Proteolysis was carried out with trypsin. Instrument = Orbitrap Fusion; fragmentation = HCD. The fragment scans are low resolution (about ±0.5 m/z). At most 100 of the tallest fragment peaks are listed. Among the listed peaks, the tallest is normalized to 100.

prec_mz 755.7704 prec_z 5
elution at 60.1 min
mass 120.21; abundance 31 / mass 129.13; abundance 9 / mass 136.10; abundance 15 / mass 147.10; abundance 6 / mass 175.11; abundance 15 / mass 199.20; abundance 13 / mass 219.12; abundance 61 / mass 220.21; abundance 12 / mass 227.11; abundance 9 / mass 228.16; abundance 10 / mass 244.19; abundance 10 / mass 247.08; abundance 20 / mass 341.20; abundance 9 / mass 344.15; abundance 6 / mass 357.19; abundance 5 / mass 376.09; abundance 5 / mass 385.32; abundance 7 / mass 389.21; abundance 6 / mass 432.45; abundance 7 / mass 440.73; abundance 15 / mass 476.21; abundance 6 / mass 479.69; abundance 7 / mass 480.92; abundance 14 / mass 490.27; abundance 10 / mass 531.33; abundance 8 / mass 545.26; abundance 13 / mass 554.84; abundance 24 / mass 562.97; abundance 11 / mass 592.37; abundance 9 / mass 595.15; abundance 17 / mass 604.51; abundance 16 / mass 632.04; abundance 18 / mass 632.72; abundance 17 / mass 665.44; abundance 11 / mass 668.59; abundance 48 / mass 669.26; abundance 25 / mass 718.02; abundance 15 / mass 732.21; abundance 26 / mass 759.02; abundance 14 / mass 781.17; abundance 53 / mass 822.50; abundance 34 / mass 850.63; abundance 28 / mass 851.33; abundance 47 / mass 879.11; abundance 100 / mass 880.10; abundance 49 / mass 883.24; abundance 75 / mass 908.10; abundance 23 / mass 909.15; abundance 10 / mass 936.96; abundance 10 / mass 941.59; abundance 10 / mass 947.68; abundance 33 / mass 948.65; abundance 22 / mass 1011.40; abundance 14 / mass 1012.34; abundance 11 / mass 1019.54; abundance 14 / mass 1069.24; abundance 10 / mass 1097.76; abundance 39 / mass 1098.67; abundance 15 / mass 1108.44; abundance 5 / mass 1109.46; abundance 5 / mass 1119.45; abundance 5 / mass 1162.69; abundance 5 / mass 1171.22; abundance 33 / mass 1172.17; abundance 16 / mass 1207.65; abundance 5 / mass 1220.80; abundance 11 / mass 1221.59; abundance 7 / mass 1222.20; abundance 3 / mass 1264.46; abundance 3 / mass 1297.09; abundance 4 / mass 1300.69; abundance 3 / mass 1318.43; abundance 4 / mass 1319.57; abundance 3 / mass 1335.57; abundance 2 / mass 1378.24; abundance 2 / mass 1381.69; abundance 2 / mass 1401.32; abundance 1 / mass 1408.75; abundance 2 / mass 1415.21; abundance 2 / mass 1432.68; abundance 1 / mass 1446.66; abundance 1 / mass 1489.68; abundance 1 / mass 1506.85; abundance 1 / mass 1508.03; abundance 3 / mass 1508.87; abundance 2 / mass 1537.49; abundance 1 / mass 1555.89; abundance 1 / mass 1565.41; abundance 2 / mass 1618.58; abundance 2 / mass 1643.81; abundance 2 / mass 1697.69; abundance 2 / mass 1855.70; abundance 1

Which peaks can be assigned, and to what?
175.11 y(1); 592.37 y(5); 432.45 y(7)++; 850.63 y(14)++; 879.11 y(15)++; 947.68 y(16)++; 632.04 y(16)+++; 1011.40 y(17)++; 1069.24 y(18)++; 1097.76 y(19)++; 732.21 y(19)+++; 1171.22 y(20)++; 781.17 y(20)+++; 1220.80 y(21)++; 247.08 b(2); 376.09 b(3); 440.73 b(7)++; 1108.44 b(9); 554.84 b(9)++; 1207.65 b(10); 604.51 b(10)++; 1335.57 b(11); 668.59 b(11)++; 718.02 b(12)++; 941.59 b(16)++; 219.12 a(2); 490.27 b(4) or b(8)++; 120.21 imm. F; 136.10 imm. Y

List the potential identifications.
FVENPRHVEVQVFGDQHGNAVYLFERDCSVQR
How sure: confident, 99%
Other candidates: none

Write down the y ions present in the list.
y1, y5, y7, y14, y15, y16, y17, y18, y19, y20 and y21.